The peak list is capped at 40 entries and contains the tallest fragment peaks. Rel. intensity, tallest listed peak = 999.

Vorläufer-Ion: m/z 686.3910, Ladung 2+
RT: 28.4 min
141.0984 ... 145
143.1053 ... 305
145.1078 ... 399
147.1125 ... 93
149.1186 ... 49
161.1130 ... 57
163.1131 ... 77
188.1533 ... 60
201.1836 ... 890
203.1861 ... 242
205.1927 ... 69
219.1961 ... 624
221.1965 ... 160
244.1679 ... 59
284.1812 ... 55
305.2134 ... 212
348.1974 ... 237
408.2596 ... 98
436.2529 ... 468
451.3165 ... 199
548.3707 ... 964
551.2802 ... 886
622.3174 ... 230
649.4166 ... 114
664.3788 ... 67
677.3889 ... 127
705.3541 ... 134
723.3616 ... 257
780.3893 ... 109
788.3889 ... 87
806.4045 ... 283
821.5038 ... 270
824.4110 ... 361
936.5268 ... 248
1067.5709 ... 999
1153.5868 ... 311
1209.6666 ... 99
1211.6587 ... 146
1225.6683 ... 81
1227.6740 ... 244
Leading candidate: (itraq8)-MDATTPK(itraq8)
Confidence in the match: 0.99
PTMs: an iTRAQ 8-plex tag on the N-terminus and an iTRAQ 8-plex tag on K7 | Molecular formula: C45[13C]14H102N14[15N]2O18S | Calculated mass: 1370.7689 Da | Bonds covered: 6 of 6 | Precursor neutral mass: 1370.767 Da | Residues the ladder does not order: none
Fragment matches: 305.2134 cleaved tag, 408.2596 a1, 436.2529 b1, 451.3165 y1, 548.3707 y2, 551.2802 b2, 622.3174 b3, 649.4166 y3, 677.3889 prec-H2O²⁺, 705.3541 b4-H2O, 723.3616 b4, 806.4045 b5-H2O, 821.5038 y5, 824.4110 b5, 936.5268 y6

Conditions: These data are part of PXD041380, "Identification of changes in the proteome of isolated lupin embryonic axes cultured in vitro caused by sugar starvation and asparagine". The study's record names Lupinus albus and Lupinus mutabilis. Experimental condition: material: embryonic axes; time: 96 h in vitro culture; medium: Heller medium. The digestion used trypsin. Measured on Q Exactive.